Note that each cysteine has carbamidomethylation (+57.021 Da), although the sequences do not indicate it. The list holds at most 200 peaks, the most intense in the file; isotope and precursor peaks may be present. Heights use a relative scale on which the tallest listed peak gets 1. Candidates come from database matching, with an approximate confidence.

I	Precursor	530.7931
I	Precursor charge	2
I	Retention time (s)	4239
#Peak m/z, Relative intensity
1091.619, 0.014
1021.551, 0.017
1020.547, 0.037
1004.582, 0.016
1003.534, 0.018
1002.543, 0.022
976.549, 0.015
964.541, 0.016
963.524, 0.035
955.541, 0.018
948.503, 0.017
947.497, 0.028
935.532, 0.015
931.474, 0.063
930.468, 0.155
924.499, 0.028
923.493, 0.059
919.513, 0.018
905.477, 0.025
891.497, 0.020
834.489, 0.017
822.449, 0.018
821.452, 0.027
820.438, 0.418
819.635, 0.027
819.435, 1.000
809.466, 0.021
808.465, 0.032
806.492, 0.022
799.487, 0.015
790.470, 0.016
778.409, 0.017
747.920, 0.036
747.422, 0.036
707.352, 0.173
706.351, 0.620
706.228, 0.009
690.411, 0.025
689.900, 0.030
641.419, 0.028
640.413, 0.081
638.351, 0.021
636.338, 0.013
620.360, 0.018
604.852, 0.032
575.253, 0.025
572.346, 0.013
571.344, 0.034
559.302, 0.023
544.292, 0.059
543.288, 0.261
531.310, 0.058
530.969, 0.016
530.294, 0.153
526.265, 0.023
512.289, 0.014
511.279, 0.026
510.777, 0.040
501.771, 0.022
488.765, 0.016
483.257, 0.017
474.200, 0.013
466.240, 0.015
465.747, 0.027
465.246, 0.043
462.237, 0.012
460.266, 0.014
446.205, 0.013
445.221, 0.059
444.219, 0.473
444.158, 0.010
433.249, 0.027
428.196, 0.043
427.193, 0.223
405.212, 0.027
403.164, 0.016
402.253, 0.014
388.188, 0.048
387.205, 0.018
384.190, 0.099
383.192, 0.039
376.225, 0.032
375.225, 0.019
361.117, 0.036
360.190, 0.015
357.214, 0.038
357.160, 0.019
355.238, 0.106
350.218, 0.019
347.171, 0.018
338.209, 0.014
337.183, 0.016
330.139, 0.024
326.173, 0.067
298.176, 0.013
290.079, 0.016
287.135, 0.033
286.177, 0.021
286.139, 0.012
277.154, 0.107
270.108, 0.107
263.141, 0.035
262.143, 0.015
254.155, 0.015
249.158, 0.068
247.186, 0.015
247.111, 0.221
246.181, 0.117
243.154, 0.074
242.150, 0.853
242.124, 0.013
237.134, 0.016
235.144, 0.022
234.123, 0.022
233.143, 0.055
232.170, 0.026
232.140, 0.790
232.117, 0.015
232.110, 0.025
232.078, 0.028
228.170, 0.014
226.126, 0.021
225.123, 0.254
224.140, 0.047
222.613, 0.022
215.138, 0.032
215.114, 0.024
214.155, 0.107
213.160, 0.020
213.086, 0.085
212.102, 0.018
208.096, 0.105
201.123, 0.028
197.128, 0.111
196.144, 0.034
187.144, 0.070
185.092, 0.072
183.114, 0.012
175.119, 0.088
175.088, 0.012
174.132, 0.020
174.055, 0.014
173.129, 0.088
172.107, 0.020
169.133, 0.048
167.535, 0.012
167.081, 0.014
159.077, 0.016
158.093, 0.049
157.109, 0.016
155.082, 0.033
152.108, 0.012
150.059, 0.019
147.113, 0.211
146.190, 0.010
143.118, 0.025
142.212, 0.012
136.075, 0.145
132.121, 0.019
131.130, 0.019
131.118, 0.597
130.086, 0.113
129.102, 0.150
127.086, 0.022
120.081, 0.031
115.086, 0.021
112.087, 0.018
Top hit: LQLYVPDGR
Probability: 99%
Formula: C48H77N13O14
Monoisotopic mass: 1059.5713 Da
Error: +0.3 ppm
Intensity explained: 61%
Source protein: 2-ketoacid reductase (ycdW, Q1LS72)
Protein's organism: Cupriavidus metallidurans
Precursor neutral mass: 1059.572 Da
Residues the ladder does not order: none
Ion assignments: 112.09 Imm-R-NH3; 136.08 Imm-Y; 157.11 y1-H2O; 158.09 y1-NH3; 169.13 internal-VP-CO; 175.12 y1; 185.09 internal-PD-CO; 197.13 internal-VP; 213.09 internal-PD; 214.16 a2; 215.11 y2-NH3; 222.61 y4 2+; 224.14 b2-H2O; 225.12 b2-NH3; 226.13 b2-NH3 13C; 232.14 y2; 233.14 y2 13C; 242.15 b2; 243.15 b2 13C; 249.16 internal-LY-CO; 263.14 y5-H2O 2+; 270.11 internal-PDG; 277.15 internal-LY; 330.14 y3-NH3; 338.21 b3-NH3; 347.17 y3; 360.19 internal-YVP; 376.23 internal-LYV; 405.21 internal-QLY; 427.19 y4-NH3; 428.20 y4-NH3 13C; 444.22 y4; 445.22 y4 13C; 465.25 y8-H2O 2+; 465.75 y8-H2O 2+ 13C; 526.27 y5-NH3; 543.29 y5; 544.29 y5 13C; 706.35 y6; 707.35 y6 13C; 819.44 y7; 820.44 y7 13C; 930.47 y8-NH3; 931.47 y8-NH3 13C; 947.50 y8; 948.50 y8 13C

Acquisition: The sample originates from Cupriavidus metallidurans CH34. Digestion protease: trypsin. Run on Orbitrap Exploris 480, fragmented with HCD.